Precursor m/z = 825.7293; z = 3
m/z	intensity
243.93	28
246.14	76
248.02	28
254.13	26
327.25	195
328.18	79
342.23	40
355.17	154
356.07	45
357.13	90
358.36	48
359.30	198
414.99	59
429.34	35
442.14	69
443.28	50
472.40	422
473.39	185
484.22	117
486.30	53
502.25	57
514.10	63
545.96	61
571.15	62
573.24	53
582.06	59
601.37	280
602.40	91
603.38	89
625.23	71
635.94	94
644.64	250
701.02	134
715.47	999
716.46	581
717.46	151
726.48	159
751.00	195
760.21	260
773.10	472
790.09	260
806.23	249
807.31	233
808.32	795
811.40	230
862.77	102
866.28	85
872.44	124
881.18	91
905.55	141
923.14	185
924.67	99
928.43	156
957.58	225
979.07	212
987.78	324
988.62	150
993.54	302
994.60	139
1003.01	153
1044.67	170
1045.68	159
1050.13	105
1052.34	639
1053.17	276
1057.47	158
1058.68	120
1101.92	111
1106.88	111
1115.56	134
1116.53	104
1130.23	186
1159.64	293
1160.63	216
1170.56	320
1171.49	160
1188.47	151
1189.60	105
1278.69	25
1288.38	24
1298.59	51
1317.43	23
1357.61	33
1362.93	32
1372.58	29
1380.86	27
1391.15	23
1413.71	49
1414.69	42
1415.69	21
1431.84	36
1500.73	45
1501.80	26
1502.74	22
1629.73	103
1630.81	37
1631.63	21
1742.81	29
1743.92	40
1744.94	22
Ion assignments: 359.30 (y3), 472.40 (y4), 601.37 (y5), 715.47 (y6), 414.99 (y7^2), 957.58 (y8), 1044.67 (y9), 1159.64 (y10), 644.64 (y11^2), 701.02 (y12^2), 923.14 (y15^2), 987.78 (y16^2), 1052.34 (y17^2), 1101.92 (y18^2), 1130.23 (y19^2), 502.25 (b5), 1188.47 (b10), 881.18 (b15^2), 1115.56 (b19^2), 342.23 (y3-NH3), 355.17 (b4-H2O), 484.22 (b5-H2O), 928.43 (b8-H2O), 1057.47 (b9-H2O), 1170.56 (b10-H2O), 1298.59 (b11-H2O), 1413.71 (b12-H2O), 1500.73 (b13-H2O), 751.00 (b13-H2O^2), 1629.73 (b14-H2O), 1742.81 (b15-H2O), 993.54 (b17-H2O^2), 1050.13 (b18-H2O^2), 760.21 (b13^2 or b7), 356.07 (b4-H2O+i), 602.40 (y5+i), 1160.63 (y10+i), 1171.49 (b10-H2O+i), 1189.60 (b10+i), 1414.69 (b12-H2O+i), 1501.80 (b13-H2O+i), 1630.81 (b14-H2O+i)
Top candidate: ESGVEEEE(cam)ELKDSEINEILAR (prob. 0.35) or ESGVEEE(cam)EELKDSEINEILAR (prob. 0.20) or ESGVEEEEE(cam)LKDSEINEILAR (prob. 0.15) or another sequence or form (prob. 0.30)
The fragments leave the site open.
Neutral mass: 2474.166 Da

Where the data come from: Sample species: Saccharomyces cerevisiae. Conditions of this sample: material: Snf2-GFP affinity purification; extract: GFP nanobody pull-down, in-gel trypsin digest. Proteins were digested with trypsin. Instrument for these spectra: Orbitrap Fusion. Fragment masses are of low resolution, good to about 0.5 m/z.